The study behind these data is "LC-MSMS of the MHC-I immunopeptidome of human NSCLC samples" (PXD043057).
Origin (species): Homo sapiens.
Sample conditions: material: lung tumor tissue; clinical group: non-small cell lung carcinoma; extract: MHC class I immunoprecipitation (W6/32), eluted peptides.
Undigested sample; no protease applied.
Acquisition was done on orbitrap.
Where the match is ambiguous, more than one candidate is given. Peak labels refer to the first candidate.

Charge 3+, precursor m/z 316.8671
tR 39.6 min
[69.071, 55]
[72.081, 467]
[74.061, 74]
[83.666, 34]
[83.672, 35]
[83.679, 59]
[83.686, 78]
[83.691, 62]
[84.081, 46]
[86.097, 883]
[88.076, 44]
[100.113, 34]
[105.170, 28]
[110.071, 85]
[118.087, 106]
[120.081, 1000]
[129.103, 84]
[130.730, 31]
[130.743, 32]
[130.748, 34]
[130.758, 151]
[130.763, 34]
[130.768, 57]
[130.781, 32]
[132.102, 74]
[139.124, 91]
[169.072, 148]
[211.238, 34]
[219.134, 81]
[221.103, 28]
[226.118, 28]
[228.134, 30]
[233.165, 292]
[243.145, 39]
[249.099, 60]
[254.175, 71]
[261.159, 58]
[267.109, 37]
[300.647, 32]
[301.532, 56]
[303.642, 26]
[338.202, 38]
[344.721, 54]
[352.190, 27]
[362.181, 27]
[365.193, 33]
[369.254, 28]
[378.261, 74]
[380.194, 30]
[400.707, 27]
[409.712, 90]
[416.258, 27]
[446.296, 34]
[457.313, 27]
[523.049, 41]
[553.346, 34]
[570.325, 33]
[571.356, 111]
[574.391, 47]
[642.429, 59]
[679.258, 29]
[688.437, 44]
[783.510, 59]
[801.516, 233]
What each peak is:
mz,ion
72.081,imm V
74.061,imm T
84.081,imm K-NH3
86.097,imm L/I
118.087,y1
120.081,imm F
219.134,y2
228.134,IN internal
233.165,a2
243.145,NK internal
261.159,b2
344.721,y6++
416.258,b7++
446.296,y4
457.313,KKVT internal
574.391,y5
688.437,y6
783.510,y7-H2O
801.516,y7
Top candidate: FINKKVTV - 0.98
Monoisotopic mass: 947.5804 Da
Precursor error: -1.0 ppm
Matched intensity: 61%
Backbone bonds with an ion: 6 of 7
Protein's organism: Homo sapiens
Precursor neutral mass: 947.579 Da
Stretches of unproven order: K5-V6